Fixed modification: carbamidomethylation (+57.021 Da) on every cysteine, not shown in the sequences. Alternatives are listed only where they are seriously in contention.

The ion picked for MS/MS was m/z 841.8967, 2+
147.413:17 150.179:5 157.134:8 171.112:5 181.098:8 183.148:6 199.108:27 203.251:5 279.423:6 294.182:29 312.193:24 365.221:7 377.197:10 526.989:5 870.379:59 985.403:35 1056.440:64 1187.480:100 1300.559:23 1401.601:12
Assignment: ALPTIMADGSAYDMAR
Confidence in the match: 0.90
Mods: none
Elemental formula: C71H115N19O24S2
Mass error: -0.9 ppm
Share of listed intensity explained: 90%
Backbone bonds with an ion: 7 of 15
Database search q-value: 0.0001
Neutral mass: 1681.779 Da
Residues whose order the peaks leave open: A1-P3, G9-D13, M14-R16
Peak annotations:
m/z 377.197: y3
m/z 870.379: y8
m/z 985.403: y9
m/z 1056.440: y10
m/z 1187.480: y11
m/z 1300.559: y12
m/z 1401.601: y13
m/z 365.221: b4-18
m/z 157.134: a2
m/z 171.112: PT-28 internal
m/z 181.098: PT-18 internal
m/z 199.108: PT internal
m/z 294.182: LPT-18 internal
m/z 312.193: LPT internal

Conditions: Species listed for the study: Spodoptera frugiperda and Trichoplusia ni. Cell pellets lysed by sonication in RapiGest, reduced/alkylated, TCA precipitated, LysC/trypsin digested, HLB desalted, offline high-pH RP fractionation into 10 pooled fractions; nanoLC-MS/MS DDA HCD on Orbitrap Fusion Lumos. Conditions of this sample: strain: High Five; material: cells; extract: tryptic peptides, high pH reversed-phase prefractionated; method: MaxQuant Andromeda peak list, HCD FTMS. Digested with trypsin. Charge deconvolution was applied to those fragments whose charge was readable.